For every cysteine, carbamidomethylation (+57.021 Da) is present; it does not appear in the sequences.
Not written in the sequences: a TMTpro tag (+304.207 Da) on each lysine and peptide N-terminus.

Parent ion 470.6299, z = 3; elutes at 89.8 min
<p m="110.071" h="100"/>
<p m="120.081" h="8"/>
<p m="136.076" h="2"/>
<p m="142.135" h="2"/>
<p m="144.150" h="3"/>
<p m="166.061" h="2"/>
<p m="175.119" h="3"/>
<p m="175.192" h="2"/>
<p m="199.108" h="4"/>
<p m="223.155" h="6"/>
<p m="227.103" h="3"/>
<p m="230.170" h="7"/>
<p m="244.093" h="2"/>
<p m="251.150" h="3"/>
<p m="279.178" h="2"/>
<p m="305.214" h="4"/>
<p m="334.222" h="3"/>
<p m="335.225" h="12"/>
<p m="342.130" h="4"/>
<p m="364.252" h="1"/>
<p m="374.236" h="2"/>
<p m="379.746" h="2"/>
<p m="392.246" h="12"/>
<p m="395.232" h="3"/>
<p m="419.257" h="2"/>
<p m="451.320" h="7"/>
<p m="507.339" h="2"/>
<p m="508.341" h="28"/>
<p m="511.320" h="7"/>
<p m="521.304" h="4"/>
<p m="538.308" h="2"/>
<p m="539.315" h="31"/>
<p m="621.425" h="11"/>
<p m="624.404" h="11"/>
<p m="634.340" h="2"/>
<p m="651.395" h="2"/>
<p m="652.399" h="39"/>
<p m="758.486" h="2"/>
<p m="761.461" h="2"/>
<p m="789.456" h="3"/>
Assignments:
451.320: y1 +K
508.341: y2 +G
621.425: y3 +I
758.486: y4 +H
379.746: y4²⁺
392.246: b1 +S
539.315: b2 +F
652.399: b3 +L
789.456: b4 +H
395.232: b4²⁺
521.304: b2-H2O
364.252: a1
511.320: a2
624.404: a3
761.461: a4
223.155: int LH-CO
251.150: int LH
110.071: immonium H
120.081: immonium F
305.214: whole tag
Best candidate: SFLHIGK, probability 99%
Formula: C54[13C]14H110N12[15N]4O15; Calculated monoisotopic mass: 1408.8688 Da; Precursor mass error: -0.6 ppm; Share of listed intensity explained: 82%; Backbone bonds with an ion: 6 of 6; Species: Homo sapiens; Measured neutral mass: 1408.868 Da

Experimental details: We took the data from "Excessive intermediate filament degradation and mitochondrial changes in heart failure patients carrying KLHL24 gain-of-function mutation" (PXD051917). In terms of species, the sample is from Homo sapiens. Proteolytic enzyme: trypsin. Tandem mass spectra were obtained on Orbitrap Exploris 480 by means of HCD fragmentation.